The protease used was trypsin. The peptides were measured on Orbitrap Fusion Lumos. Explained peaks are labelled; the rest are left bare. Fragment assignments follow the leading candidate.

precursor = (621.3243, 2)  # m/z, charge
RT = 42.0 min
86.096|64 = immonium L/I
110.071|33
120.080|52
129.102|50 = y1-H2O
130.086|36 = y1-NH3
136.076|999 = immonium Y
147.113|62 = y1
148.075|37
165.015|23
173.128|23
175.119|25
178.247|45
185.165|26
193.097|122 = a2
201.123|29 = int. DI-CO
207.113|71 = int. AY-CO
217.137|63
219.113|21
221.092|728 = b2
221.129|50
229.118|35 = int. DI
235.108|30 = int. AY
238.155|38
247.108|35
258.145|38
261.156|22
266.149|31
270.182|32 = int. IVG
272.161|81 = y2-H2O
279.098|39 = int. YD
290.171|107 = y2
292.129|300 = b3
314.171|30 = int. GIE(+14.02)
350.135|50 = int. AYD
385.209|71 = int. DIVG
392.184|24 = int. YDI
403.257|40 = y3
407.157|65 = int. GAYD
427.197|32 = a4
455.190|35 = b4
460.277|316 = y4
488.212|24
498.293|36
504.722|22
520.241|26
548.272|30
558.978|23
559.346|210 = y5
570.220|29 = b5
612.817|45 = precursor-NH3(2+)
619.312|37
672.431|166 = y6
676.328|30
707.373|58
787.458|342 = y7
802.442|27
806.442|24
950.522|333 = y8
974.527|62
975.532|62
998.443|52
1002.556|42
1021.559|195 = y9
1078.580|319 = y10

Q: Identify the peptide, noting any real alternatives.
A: YGAYDIVGIE(+14.02)K, high

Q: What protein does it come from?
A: DNA-binding protein (CTM46_10775, A0A2D3LN30), residues 319 to 329 (other genes whose proteins hold it: 13).

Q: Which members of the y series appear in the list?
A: y1, y2, y3, y4, y5, y6, y7, y8, y9 and y10.

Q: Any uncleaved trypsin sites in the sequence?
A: None were missed.

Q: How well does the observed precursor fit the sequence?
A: That is an error of +0.1 ppm, since the calculated m/z is 621.3243.